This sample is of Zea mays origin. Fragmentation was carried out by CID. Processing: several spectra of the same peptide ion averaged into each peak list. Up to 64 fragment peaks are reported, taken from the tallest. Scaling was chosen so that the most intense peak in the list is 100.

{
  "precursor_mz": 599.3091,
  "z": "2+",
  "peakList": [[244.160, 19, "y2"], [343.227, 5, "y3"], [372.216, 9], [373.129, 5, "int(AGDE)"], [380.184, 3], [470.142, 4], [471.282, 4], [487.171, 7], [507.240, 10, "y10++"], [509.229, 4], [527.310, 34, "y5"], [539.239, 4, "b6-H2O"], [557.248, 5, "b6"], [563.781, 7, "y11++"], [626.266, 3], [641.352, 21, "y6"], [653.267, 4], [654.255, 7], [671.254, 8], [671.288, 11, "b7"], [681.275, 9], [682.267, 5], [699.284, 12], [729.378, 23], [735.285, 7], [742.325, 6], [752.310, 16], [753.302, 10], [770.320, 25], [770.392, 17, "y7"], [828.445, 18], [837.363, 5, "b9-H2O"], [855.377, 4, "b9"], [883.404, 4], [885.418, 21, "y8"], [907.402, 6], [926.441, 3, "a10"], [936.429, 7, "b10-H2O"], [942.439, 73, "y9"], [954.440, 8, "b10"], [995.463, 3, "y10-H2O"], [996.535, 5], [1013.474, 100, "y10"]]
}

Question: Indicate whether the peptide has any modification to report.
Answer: Nope.

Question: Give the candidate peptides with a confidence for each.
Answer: ALAGDENPSVPK
Est. probability: 99%

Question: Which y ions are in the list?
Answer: y2, y3, y5, y6, y7, y8, y9, y10 and y11.